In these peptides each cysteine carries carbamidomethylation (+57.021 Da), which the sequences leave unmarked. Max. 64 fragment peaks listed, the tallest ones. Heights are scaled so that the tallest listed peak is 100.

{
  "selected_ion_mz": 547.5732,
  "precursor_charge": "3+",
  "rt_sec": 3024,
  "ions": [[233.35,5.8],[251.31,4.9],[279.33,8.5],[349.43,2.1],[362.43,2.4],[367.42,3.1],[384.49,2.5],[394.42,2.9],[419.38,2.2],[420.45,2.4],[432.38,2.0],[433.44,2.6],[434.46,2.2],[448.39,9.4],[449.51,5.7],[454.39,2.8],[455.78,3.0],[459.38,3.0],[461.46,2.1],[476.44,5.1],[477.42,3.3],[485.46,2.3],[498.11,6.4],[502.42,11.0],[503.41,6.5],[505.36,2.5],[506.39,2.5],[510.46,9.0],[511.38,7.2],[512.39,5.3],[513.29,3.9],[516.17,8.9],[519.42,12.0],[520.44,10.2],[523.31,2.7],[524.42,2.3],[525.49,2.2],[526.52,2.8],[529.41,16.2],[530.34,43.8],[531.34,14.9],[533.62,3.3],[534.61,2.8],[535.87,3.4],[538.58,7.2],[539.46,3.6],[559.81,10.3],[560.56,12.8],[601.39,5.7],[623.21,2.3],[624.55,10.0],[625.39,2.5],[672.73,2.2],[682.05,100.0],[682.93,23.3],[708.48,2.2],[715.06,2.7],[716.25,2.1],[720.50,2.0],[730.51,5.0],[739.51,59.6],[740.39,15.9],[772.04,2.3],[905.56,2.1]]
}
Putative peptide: YDDEVRFDFFCK [confident, 99%]
Formula: C75H101N17O23S | Explained intensity: 39% | Backbone bonds with an ion: 6 of 11 | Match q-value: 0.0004 | Precursor neutral mass: 1639.698 Da | Residues the ladder does not order: R6-D8, F9-K12
Fragment ions: {"279.33": "b2", "510.46": "y7²⁺", "523.31": "b4", "559.81": "y8²⁺", "601.39": "y4", "624.55": "y9²⁺", "682.05": "y10²⁺", "739.51": "y11²⁺"}

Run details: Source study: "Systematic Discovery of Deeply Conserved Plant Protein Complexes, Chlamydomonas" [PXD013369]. The sample under study is from Chlamydomonas reinhardtii. Co-fractionation mass spectrometry (CF-MS) of Chlamydomonas reinhardtii native protein extracts, used to find conserved plant protein complexes. Whole-organism extract of strain UTEX 90 was separated by size exclusion and by ion exchange chromatography. An attempted nuclear extract of the cell-wall-less strain UTEX 2337 was separated by size exclusion. Each fraction was analysed by LC-MS/MS. Conditions of this sample: run type: fraction series; material: whole cells; fraction: 50. Proteins were cut into peptides with trypsin. Fragment ions were generated by CID. Fragment tolerance: 0.5 m/z.